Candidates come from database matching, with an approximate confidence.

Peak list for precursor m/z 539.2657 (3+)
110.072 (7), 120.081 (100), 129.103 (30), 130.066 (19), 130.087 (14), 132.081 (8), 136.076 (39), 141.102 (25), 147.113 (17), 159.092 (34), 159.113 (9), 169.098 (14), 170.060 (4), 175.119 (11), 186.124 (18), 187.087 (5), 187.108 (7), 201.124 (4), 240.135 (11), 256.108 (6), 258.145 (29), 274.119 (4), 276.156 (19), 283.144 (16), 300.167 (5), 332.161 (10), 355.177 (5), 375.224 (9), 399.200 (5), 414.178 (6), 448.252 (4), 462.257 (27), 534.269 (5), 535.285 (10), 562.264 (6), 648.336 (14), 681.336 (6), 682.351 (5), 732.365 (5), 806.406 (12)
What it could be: {"[+57.0215]-FYKNAEGTWSVEK": "about even, 40%", "FYK[+57.0215]NAEGTWSVEK": "less likely, 30%"}
Neutral mass: 1614.775 Da
Fragment matches (top candidate): 120.081 [F immonium] | 136.076 [Y immonium] | 159.092 [W immonium] | 129.103 [y1-18] | 258.145 [y2-18] | 462.257 [y4] | 276.156 [y2] | 147.113 [y1] | 169.098 [SV-18 internal] | 648.336 [y5] | 130.087 [y1-17] | 806.406 [y7] | 375.224 [y3] | 159.113 [SV-28 internal] | 187.108 [SV internal] | 256.108 [WS-18 internal] | 681.336 [b5] | 732.365 [y6-17] | 274.119 [WS internal]

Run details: This one is from Mus musculus. Conditions of this sample: strain: C57BL/6J; material: isolated lung alveolar type 2 cells; genotype: Sftpc I73T knock-in (I73T/CreERT). Cleaved with trypsin. Acquired on Q Exactive HF with HCD.